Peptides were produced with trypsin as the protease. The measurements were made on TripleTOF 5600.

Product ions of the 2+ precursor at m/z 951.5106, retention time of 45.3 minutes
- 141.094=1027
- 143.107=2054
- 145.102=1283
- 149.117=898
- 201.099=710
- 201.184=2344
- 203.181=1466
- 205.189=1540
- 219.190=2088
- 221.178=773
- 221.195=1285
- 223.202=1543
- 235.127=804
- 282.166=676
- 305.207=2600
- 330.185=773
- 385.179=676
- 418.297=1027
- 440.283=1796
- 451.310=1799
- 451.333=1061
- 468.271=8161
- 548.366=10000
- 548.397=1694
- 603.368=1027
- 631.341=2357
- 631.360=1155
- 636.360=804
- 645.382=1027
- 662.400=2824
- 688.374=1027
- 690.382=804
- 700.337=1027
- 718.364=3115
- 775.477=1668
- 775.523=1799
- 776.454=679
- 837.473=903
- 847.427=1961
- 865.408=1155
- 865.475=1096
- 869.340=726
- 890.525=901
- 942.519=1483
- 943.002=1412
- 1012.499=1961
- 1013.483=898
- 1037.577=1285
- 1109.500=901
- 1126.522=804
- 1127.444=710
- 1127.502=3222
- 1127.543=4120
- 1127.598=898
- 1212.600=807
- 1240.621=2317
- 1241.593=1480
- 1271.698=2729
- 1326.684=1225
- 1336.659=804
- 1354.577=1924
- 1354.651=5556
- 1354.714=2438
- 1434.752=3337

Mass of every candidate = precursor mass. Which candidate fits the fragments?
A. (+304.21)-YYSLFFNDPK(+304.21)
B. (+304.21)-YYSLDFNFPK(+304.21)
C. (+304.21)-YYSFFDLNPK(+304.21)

(+304.21)-YYSFFDLNPK(+304.21), option C. Match counts for b and y ions: 9 for A, 9 for B and 14 for C.

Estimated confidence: high, 99%
Peaks accounted for: 548.366 is y2; 468.271 is b1; 1354.651 is b8; 1127.543 is b6; 1434.752 is y9; 718.364 is b3; 662.400 is y3; 1271.698 is y8; 631.341 is b2; 1240.621 is b7; 847.427 is b4-H2O; 1012.499 is b5; 451.310 is y1; 440.283 is a1; 942.519 is p-H2O²⁺; 943.002 is p-NH3²⁺; 1037.577 is y6; 645.382 is y3-NH3; 890.525 is y5; 1109.500 is b6-H2O; 636.360 is y8²⁺; 690.382 is a3; 1336.659 is b8-H2O